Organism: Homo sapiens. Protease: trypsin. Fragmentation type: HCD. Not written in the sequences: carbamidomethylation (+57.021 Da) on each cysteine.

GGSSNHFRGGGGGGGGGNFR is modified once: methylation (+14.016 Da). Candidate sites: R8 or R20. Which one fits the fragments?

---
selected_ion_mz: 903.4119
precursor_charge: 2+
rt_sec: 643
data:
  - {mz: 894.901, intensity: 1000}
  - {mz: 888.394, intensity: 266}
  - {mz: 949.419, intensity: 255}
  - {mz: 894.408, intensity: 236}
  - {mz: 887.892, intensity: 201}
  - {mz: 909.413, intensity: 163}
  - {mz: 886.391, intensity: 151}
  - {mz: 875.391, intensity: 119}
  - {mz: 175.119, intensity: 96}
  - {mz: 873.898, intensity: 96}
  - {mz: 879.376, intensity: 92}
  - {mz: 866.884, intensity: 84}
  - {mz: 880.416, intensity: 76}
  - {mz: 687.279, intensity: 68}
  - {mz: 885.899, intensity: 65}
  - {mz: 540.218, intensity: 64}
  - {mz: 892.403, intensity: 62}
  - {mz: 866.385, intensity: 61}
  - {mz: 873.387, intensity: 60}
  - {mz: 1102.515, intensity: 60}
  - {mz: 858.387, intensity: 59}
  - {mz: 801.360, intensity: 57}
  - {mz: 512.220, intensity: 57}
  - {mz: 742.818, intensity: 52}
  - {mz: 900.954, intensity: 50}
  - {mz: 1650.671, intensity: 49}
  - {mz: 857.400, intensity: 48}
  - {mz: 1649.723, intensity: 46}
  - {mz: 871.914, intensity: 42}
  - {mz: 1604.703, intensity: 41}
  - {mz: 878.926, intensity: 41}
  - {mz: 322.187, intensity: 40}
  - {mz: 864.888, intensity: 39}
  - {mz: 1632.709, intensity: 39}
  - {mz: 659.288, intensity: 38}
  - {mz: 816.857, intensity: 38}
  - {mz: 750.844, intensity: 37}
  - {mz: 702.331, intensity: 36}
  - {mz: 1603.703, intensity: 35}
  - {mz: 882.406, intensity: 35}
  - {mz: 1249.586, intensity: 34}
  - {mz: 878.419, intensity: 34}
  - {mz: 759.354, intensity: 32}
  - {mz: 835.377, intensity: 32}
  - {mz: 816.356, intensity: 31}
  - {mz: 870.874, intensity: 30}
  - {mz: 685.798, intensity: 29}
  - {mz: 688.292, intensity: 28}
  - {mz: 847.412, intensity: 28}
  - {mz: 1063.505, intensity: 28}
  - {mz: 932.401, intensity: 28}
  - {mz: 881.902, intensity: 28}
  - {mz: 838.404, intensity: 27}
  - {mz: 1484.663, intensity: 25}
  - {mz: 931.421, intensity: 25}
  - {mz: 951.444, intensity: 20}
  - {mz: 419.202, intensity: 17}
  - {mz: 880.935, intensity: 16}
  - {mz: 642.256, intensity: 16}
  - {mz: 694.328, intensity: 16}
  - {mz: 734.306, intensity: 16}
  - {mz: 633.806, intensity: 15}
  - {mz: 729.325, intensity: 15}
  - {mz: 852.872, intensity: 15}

A fit to y1 at 175.119, y11 at 892.403 and y12 at 949.419 is obtained with R8 and not with R20. The modification is located at R8, i.e. GGSSNHFR[Methyl]GGGGGGGGGNFR.

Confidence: confident, 99%
Peak assignments:
175.119: y1
322.187: y2
835.377: y10
892.403: y11
949.419: y12
633.806: y14^2+
702.331: y15^2+
759.354: y16^2+
540.218: b6
687.279: b7
857.400: b8
685.798: b17^2+
742.818: b18^2+
816.356: b19^2+
419.202: y3-NH3
932.401: y12-NH3
1102.515: y13-NH3
1249.586: y14-NH3
750.844: y16-NH3^2+
866.385: y19-NH3^2+
734.306: b18-NH3^2+
512.220: a6
659.288: a7
894.408: precursor-H2O^2+
894.901: precursor-NH3^2+
816.857: b19^2+ isotope
866.884: y19-NH3^2+ isotope